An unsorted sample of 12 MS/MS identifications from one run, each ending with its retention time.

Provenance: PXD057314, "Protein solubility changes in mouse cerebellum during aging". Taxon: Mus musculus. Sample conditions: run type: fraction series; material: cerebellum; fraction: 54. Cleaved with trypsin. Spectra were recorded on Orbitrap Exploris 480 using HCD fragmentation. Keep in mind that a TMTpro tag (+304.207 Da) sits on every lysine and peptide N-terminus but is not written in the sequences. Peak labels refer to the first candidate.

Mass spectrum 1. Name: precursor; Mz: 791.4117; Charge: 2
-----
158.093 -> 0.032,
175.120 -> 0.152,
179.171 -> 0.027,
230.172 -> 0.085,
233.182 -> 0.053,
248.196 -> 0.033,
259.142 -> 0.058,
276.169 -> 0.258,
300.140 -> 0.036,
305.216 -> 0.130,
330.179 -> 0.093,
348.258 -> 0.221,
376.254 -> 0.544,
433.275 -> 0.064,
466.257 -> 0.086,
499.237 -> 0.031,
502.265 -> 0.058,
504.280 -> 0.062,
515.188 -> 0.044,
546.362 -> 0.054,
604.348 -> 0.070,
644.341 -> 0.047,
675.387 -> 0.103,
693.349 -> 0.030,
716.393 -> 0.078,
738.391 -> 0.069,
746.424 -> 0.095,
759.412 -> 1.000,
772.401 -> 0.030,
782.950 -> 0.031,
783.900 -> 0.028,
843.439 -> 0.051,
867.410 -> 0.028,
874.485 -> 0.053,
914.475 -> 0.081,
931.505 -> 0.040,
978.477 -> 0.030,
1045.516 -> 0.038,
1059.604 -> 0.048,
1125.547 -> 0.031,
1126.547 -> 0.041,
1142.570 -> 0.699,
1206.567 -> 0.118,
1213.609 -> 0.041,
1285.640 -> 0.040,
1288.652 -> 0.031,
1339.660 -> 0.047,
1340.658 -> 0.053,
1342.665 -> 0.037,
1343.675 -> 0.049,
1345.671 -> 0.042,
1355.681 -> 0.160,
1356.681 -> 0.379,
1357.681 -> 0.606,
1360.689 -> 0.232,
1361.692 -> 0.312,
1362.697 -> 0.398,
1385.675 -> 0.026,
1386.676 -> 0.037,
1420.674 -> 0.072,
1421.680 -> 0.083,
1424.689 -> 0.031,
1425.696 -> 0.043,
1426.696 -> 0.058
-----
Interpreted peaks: 158.093 -> y1-NH3 | 175.120 -> y1 | 259.142 -> y2-NH3 | 276.169 -> y2 | 300.140 -> int(PMA) | 305.216 -> cleaved tag | 348.258 -> a1 | 376.254 -> b1 | 499.237 -> int(PMAAQ) | 504.280 -> y4 | 604.348 -> b3 | 644.341 -> y6-CH4SO | 675.387 -> b4 | 746.424 -> b5 | 759.412 -> prec-CH4SO(2+) | 772.401 -> y7-CH4SO | 843.439 -> y8-CH4SO | 874.485 -> b6 | 914.475 -> b7-NH3 | 931.505 -> b7 | 978.477 -> y9 | 1045.516 -> y10-CH4SO | 1142.570 -> y11-CH4SO | 1206.567 -> y11 | 1288.652 -> b10-H2O
Proposed peptide: APMAAQGM[Oxidation]VETR
Posterior probability: 99%
Next best: none in contention
Recorded at 43.6 min

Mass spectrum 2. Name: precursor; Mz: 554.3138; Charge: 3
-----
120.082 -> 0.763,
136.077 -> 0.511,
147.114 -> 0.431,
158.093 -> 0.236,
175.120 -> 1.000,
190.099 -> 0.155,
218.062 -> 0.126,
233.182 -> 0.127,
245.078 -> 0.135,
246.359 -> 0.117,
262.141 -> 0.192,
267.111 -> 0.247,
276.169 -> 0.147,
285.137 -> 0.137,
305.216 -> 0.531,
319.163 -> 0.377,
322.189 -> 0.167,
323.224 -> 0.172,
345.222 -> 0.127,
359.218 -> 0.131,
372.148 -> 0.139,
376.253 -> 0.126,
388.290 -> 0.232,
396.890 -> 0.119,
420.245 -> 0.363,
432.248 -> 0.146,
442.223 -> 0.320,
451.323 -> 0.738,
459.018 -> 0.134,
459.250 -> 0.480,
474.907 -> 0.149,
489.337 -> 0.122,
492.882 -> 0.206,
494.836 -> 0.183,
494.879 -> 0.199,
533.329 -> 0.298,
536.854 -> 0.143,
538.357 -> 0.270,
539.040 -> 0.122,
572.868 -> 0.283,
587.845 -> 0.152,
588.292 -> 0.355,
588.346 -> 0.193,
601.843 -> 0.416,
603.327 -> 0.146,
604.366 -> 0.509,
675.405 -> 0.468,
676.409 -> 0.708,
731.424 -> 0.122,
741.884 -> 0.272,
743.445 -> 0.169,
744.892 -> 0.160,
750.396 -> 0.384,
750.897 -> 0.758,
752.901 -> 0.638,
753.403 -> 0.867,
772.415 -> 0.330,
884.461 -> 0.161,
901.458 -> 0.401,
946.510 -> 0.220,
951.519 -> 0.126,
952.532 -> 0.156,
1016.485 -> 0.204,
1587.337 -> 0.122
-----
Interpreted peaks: 120.082 -> imm. F | 158.093 -> y1-NH3 | 175.120 -> y1 | 305.216 -> cleaved tag | 322.189 -> y2 | 323.224 -> b3(2+) | 376.253 -> b1 | 442.223 -> y3-NH3 | 459.250 -> y3 | 489.337 -> b2 | 588.292 -> y4 | 601.843 -> b8(2+) | 743.445 -> b4-NH3 | 772.415 -> y6 | 901.458 -> y7 | 1016.485 -> y8
Proposed peptide: AIRDEAIEHFR
Posterior probability: 99%
Next best: none in contention
Recorded at 58.9 min

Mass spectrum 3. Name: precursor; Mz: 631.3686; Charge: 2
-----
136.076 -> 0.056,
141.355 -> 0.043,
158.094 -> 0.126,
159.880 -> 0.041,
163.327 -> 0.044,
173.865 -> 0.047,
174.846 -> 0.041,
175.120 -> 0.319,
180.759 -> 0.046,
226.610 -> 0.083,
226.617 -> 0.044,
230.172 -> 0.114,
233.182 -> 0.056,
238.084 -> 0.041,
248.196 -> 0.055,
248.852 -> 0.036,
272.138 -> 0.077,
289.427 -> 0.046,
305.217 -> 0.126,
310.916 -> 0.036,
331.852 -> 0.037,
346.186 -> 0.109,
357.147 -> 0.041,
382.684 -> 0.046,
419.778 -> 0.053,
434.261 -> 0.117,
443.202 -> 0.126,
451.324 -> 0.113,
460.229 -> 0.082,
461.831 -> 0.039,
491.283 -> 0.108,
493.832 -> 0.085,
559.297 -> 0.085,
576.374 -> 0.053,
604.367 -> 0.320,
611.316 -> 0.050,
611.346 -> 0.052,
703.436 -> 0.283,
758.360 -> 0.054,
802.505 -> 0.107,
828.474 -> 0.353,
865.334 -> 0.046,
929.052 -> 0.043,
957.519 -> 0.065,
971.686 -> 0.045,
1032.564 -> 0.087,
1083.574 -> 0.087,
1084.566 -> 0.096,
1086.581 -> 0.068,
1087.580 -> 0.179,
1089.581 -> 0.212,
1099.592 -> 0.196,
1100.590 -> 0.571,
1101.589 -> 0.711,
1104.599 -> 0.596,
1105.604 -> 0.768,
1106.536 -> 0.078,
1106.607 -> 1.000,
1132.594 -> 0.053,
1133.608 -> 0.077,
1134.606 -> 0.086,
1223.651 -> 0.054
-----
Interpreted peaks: 158.094 -> y1-NH3 | 175.120 -> y1 | 272.138 -> y2-NH3 | 305.217 -> cleaved tag | 346.186 -> y3 | 434.261 -> b1 | 443.202 -> y4-NH3 | 460.229 -> y4 | 491.283 -> b2 | 559.297 -> y5 | 576.374 -> a3 | 604.367 -> b3 | 703.436 -> b4 | 802.505 -> b5 | 828.474 -> y8
Proposed peptide: EGIVVNGNR
Posterior probability: 99%
Next best: none in contention
Recorded at 39.8 min

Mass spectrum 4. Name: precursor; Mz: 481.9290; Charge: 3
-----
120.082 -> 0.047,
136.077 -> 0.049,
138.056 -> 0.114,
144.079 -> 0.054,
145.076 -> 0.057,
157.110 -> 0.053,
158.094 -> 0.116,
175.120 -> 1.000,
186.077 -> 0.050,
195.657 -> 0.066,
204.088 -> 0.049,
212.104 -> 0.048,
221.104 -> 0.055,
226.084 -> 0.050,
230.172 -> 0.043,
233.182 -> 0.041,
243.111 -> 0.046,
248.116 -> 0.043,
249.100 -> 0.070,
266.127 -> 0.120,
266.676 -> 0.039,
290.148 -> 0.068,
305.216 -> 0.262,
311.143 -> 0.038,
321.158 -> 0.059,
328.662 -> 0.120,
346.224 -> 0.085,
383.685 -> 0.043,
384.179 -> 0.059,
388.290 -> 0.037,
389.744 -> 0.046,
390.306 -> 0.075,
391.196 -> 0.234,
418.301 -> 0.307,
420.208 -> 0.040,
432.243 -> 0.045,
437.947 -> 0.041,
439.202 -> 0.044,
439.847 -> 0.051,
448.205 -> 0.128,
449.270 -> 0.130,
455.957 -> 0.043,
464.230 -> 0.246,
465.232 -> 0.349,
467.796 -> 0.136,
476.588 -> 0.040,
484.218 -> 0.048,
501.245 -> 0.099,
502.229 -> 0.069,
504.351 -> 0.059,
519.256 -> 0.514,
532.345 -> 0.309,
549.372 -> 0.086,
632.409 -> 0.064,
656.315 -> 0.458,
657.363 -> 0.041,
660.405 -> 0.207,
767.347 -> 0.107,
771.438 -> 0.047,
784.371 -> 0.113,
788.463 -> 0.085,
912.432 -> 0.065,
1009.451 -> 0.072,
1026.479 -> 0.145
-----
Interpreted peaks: 157.110 -> y1-H2O | 158.094 -> y1-NH3 | 175.120 -> y1 | 243.111 -> int(NQ) | 266.127 -> int(QH) | 290.148 -> y2 | 305.216 -> cleaved tag | 328.662 -> y5(2+) | 383.685 -> y6-H2O(2+) | 384.179 -> y6-NH3(2+) | 390.306 -> a1 | 391.196 -> y3 | 418.301 -> b1 | 448.205 -> y7-NH3(2+) | 501.245 -> y4-H2O | 502.229 -> y4-NH3 | 504.351 -> a2 | 519.256 -> y4 | 532.345 -> b2 | 632.409 -> a3 | 656.315 -> y5 | 660.405 -> b3 | 767.347 -> y6-NH3 | 771.438 -> b4-NH3 | 784.371 -> y6 | 788.463 -> b4 | 912.432 -> y7 | 1009.451 -> y8-NH3 | 1026.479 -> y8
Proposed peptide: LNQQHQTDR
Posterior probability: 99%
Next best: none in contention
Recorded at 12.1 min

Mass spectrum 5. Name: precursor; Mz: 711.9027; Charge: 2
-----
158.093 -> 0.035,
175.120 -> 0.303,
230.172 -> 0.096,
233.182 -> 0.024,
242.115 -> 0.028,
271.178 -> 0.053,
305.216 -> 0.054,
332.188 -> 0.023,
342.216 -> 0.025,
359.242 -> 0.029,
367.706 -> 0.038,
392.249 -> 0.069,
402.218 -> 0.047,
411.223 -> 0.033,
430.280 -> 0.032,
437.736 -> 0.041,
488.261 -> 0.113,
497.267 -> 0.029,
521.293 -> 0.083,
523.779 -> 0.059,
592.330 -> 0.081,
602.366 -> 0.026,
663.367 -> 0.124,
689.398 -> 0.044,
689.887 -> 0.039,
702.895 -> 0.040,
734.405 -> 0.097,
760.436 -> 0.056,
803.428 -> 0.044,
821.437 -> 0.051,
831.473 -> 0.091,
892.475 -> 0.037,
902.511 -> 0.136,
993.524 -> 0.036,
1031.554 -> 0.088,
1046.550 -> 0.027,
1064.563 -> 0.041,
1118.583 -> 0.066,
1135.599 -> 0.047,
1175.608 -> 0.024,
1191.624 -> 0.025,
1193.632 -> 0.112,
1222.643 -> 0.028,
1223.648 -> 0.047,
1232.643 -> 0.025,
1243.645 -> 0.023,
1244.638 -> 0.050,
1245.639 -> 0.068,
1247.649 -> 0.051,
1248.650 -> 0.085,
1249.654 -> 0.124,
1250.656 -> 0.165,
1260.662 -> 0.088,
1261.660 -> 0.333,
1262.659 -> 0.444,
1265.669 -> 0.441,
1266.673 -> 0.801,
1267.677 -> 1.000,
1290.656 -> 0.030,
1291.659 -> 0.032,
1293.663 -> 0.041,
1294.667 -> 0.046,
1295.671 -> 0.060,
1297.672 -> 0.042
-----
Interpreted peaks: 158.093 -> y1-NH3 | 175.120 -> y1 | 271.178 -> y2-NH3 | 305.216 -> cleaved tag | 342.216 -> y3-NH3 | 359.242 -> y3 | 392.249 -> b1 | 430.280 -> y4 | 521.293 -> b2 | 592.330 -> b3 | 602.366 -> y6 | 663.367 -> b4 | 689.398 -> y7 | 702.895 -> prec-H2O(2+) | 734.405 -> b5 | 760.436 -> y8 | 803.428 -> b6-H2O | 821.437 -> b6 | 831.473 -> y9 | 892.475 -> b7 | 902.511 -> y10 | 993.524 -> b8 | 1031.554 -> y11 | 1046.550 -> b9-H2O | 1064.563 -> b9 | 1135.599 -> b10
Proposed peptide: SEAAASATAALR
Posterior probability: 99%
Next best: none in contention
Recorded at 54.9 min

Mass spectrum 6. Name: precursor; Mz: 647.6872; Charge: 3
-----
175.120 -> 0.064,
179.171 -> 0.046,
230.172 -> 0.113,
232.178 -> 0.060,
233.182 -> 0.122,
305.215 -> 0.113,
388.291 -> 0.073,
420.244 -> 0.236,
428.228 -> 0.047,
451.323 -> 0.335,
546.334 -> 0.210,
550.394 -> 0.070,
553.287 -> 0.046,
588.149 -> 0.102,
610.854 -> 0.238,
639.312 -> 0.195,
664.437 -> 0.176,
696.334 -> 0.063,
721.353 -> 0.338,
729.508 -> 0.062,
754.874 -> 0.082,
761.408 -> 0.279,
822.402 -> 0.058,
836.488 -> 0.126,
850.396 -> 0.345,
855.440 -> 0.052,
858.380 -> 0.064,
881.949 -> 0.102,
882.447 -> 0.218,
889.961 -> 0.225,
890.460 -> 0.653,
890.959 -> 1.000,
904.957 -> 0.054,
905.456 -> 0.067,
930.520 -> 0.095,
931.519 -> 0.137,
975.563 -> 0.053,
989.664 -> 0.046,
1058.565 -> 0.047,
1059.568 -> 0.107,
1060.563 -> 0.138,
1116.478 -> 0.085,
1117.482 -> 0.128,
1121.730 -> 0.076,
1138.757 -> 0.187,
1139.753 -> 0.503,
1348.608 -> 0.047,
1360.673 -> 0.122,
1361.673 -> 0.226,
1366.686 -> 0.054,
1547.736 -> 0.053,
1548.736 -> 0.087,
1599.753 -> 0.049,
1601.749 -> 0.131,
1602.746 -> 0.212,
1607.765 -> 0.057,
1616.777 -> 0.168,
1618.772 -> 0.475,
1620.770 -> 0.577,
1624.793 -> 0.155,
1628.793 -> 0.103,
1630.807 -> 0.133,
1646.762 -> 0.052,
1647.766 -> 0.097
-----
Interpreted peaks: 305.215 -> cleaved tag | 420.244 -> b1 | 428.228 -> int(VRGD) | 451.323 -> y1 | 546.334 -> y7(2+) | 550.394 -> y2 | 553.287 -> b6(2+) | 610.854 -> y8(2+) | 639.312 -> b8(2+) | 664.437 -> y3 | 696.334 -> b9(2+) | 721.353 -> b3 | 761.408 -> y10(2+) | 822.402 -> a4 | 836.488 -> y5 | 850.396 -> b4 | 975.563 -> y6-NH3
Proposed peptide: DWDEVRGDNVK
Posterior probability: 99%
Next best: none in contention
Recorded at 67.1 min

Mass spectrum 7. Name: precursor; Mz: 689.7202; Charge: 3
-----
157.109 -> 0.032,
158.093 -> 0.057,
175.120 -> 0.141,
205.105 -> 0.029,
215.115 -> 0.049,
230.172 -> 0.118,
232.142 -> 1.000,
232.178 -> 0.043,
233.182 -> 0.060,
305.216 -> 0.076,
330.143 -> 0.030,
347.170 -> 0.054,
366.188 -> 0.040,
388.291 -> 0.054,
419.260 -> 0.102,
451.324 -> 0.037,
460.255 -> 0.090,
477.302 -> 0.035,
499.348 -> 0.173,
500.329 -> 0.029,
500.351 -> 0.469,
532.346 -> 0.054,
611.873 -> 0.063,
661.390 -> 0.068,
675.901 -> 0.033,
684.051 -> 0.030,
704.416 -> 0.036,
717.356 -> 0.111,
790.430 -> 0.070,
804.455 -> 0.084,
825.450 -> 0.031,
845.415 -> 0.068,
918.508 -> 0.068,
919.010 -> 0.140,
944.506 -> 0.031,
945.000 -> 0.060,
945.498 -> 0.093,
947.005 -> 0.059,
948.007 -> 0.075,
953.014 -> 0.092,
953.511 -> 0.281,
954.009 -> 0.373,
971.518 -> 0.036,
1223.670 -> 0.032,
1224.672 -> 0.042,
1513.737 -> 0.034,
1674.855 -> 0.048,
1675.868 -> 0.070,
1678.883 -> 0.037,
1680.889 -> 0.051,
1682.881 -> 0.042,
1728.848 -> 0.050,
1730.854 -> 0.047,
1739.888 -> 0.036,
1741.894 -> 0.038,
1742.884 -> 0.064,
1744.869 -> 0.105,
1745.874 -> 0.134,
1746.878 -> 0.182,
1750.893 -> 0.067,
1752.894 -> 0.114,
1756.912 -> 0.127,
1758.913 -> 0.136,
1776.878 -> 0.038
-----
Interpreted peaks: 157.109 -> y1-H2O | 158.093 -> y1-NH3 | 175.120 -> y1 | 215.115 -> y2-NH3 | 232.142 -> y2 | 305.216 -> cleaved tag | 330.143 -> y3-NH3 | 347.170 -> y3 | 419.260 -> b1 | 460.255 -> y4 | 532.346 -> b2 | 611.873 -> b5(2+) | 661.390 -> b3 | 675.901 -> b6(2+) | 684.051 -> prec-NH3(3+) | 704.416 -> b7(2+) | 717.356 -> y7 | 790.430 -> b4 | 804.455 -> b9(2+) | 845.415 -> y8 | 918.508 -> b11(2+) | 919.010 -> b11(2+) iso1
Proposed peptide: NLEEKQGAEIDGR
Posterior probability: 99%
Next best: none in contention
Recorded at 53.5 min

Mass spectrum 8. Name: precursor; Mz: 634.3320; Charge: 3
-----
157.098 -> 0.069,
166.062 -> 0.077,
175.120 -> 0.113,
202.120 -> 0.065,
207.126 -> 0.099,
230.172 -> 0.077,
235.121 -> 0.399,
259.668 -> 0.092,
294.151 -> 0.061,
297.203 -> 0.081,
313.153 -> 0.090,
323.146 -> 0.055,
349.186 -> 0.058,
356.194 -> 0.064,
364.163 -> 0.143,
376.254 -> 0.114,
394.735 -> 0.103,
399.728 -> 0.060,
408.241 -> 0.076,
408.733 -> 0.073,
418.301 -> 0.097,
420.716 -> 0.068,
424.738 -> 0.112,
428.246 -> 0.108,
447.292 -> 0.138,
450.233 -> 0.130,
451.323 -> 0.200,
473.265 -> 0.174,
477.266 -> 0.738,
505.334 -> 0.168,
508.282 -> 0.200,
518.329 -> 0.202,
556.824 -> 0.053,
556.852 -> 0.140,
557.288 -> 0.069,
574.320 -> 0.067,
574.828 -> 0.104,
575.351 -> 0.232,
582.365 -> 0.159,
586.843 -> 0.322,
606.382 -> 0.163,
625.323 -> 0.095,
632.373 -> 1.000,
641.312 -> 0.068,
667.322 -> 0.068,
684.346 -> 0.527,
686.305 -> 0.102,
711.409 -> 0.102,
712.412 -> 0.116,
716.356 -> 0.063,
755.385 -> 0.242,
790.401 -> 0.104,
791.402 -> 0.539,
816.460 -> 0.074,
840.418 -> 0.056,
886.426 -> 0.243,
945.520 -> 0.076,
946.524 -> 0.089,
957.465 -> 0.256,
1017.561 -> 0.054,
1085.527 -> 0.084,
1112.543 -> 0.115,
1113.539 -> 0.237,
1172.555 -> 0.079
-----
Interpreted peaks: 175.120 -> y1 | 294.151 -> y5(2+) | 313.153 -> int(PSQ) | 349.186 -> y3 | 376.254 -> b1 | 447.292 -> b2 | 450.233 -> y4 | 518.329 -> b3 | 575.351 -> b4 | 632.373 -> b5 | 667.322 -> y6-NH3 | 684.346 -> y6 | 755.385 -> y7 | 816.460 -> b7 | 886.426 -> y8 | 957.465 -> y9 | 1085.527 -> y10 | 1172.555 -> y11
Proposed peptide: AAAGGPSQAMAPHTSSR
Posterior probability: 99%
Next best: none in contention
Recorded at 24.8 min

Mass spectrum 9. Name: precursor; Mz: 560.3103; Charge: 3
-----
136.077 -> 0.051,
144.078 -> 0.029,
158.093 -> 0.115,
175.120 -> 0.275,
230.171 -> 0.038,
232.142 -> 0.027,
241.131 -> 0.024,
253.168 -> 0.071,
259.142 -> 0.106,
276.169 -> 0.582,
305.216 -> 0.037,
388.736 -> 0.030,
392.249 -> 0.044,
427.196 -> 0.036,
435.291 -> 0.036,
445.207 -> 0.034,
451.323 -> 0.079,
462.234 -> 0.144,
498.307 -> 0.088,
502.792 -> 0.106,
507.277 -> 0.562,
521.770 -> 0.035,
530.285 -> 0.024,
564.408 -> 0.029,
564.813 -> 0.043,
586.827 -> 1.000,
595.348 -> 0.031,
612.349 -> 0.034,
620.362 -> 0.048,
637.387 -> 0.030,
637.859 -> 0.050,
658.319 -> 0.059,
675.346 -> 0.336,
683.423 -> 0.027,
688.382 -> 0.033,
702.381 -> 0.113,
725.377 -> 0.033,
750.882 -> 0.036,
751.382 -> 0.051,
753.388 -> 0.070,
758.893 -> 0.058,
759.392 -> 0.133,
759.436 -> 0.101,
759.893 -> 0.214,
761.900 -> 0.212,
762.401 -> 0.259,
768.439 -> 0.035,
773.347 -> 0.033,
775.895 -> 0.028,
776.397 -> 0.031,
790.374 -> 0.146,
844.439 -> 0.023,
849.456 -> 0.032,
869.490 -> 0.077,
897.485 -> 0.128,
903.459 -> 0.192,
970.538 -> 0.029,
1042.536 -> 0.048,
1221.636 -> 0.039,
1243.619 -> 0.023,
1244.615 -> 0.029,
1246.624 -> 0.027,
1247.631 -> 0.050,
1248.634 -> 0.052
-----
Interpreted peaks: 158.093 -> y1-NH3 | 175.120 -> y1 | 259.142 -> y2-NH3 | 276.169 -> y2 | 305.216 -> cleaved tag | 388.736 -> b4(2+) | 392.249 -> b1 | 445.207 -> y4-NH3 | 462.234 -> y4 | 498.307 -> int(DLRL) | 502.792 -> b6(2+) | 507.277 -> b2 | 521.770 -> y9-NH3(2+) | 530.285 -> y9(2+) | 586.827 -> y10(2+) | 620.362 -> b3 | 637.859 -> b9(2+) | 658.319 -> y6-NH3 | 675.346 -> y6 | 702.381 -> b10(2+) | 759.436 -> b4-NH3 | 773.347 -> y7-NH3 | 790.374 -> y7 | 903.459 -> y8 | 1042.536 -> y9-NH3
Proposed peptide: SDLRLDNVGETR
Posterior probability: 99%
Next best: none in contention
Recorded at 54.3 min

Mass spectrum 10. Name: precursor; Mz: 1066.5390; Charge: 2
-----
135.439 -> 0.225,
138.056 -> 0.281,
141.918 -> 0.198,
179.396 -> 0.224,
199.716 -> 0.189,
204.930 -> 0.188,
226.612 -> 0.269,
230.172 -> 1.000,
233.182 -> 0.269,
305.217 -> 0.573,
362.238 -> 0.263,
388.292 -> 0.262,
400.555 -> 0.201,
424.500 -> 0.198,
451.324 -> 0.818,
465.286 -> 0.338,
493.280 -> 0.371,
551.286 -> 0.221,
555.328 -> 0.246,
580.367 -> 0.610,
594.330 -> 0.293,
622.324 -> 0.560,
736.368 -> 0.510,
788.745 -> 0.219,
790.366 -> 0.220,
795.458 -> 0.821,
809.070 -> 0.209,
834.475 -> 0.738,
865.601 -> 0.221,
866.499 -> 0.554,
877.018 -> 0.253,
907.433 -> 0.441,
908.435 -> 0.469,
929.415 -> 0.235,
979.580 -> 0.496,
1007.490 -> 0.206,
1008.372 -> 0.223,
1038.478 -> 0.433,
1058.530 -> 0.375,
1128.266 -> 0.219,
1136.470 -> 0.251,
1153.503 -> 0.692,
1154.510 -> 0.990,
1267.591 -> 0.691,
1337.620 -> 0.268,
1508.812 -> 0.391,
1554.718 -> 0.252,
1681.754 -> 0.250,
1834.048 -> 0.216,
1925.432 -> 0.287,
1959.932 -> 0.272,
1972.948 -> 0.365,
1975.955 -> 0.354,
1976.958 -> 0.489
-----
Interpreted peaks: 305.217 -> cleaved tag | 362.238 -> b1 | 451.324 -> y1 | 465.286 -> a2 | 493.280 -> b2 | 580.367 -> y2 | 594.330 -> a3 | 622.324 -> b3 | 736.368 -> b4 | 795.458 -> y4 | 866.499 -> y5 | 907.433 -> b6 | 908.435 -> b6 iso1 | 979.580 -> y6 | 1038.478 -> b7 | 1136.470 -> b8-NH3 | 1153.503 -> b8 | 1154.510 -> b8 iso1 | 1337.620 -> b10 | 1681.754 -> b13
Proposed peptide: GMENGNMDLASQEK
Posterior probability: 99%
Next best: none in contention
Recorded at 75.7 min

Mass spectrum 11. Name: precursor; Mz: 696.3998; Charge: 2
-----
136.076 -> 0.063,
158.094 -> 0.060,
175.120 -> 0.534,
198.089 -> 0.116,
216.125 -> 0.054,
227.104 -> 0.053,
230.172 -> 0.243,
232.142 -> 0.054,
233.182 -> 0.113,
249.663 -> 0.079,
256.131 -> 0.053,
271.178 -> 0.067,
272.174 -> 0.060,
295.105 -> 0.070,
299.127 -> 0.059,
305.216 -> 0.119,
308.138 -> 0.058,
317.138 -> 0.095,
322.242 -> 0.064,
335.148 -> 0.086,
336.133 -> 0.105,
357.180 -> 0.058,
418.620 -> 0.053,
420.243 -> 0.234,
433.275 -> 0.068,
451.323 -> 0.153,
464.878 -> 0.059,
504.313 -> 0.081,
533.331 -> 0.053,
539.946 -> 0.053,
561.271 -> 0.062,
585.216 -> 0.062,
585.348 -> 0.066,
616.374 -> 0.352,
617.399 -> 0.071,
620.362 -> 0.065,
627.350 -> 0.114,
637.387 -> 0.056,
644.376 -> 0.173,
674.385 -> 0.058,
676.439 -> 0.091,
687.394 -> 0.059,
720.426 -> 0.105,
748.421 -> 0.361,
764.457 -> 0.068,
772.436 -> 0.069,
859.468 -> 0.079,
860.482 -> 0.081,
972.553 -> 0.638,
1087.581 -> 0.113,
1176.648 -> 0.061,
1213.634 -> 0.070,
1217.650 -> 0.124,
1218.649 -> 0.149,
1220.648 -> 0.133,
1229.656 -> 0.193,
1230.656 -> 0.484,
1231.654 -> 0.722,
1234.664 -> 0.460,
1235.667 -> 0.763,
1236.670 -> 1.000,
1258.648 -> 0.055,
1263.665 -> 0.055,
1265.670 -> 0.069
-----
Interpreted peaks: 158.094 -> y1-NH3 | 175.120 -> y1 | 256.131 -> int(PAS) | 271.178 -> y2-NH3 | 305.216 -> cleaved tag | 357.180 -> int(PAST) | 420.243 -> b1 | 533.331 -> b2 | 620.362 -> b3 | 627.350 -> y6-NH3 | 644.376 -> y6 | 687.394 -> prec-H2O(2+) | 720.426 -> a4 | 748.421 -> b4 | 772.436 -> y7 | 859.468 -> y8 | 972.553 -> y9
Proposed peptide: DISQPASTLR
Posterior probability: 99%
Next best: none in contention
Recorded at 53.7 min

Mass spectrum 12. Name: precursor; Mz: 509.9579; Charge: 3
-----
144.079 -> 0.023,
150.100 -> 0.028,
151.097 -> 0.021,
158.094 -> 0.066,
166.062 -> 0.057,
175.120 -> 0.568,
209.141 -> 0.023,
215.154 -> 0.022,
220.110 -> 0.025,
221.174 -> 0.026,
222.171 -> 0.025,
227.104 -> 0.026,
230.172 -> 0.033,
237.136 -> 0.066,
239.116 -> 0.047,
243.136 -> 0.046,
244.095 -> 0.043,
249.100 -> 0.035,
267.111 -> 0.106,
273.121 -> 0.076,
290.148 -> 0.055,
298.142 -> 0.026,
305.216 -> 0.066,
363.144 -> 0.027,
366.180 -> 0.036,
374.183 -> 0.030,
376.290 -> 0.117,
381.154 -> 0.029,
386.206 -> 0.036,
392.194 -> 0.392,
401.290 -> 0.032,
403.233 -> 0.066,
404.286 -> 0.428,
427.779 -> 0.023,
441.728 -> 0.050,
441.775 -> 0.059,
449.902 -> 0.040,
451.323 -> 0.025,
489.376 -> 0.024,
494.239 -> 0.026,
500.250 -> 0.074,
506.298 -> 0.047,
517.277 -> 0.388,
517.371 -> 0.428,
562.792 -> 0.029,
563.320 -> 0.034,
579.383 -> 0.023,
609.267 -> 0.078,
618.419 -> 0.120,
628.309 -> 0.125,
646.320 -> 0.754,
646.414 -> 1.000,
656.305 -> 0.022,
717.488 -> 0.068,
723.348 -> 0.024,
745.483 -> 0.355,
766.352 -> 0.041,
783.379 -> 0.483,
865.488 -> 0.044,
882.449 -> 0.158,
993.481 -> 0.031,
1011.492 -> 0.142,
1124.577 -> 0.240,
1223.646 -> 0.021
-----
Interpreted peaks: 158.094 -> y1-NH3 | 175.120 -> y1 | 209.141 -> int(VH-CO) | 237.136 -> int(VH) | 239.116 -> int(HE-CO) | 243.136 -> int(LE) | 244.095 -> int(EN) | 249.100 -> int(HE-H2O) | 267.111 -> int(HE) | 273.121 -> y2-NH3 | 290.148 -> y2 | 305.216 -> cleaved tag | 363.144 -> int(HEN-H2O) | 366.180 -> int(EVH) | 376.290 -> a1 | 381.154 -> int(HEN) | 386.206 -> y3-NH3 | 392.194 -> y6(2+) | 403.233 -> y3 | 404.286 -> b1 | 441.728 -> y7(2+) | 441.775 -> b5(2+) | 489.376 -> a2 | 494.239 -> int(HENL) | 500.250 -> y4-NH3 | 506.298 -> b6(2+) | 517.277 -> y4 | 517.371 -> b2 | 562.792 -> y9(2+) | 563.320 -> b7(2+) | 618.419 -> a3 | 628.309 -> y5-H2O | 646.320 -> y5 | 646.414 -> b3 | 717.488 -> a4 | 745.483 -> b4 | 766.352 -> y6-NH3 | 783.379 -> y6 | 882.449 -> y7 | 993.481 -> y8-H2O | 1011.492 -> y8 | 1124.577 -> y9
Proposed peptide: VLEVHENLDR
Posterior probability: 99%
Next best: none in contention
Recorded at 60.5 min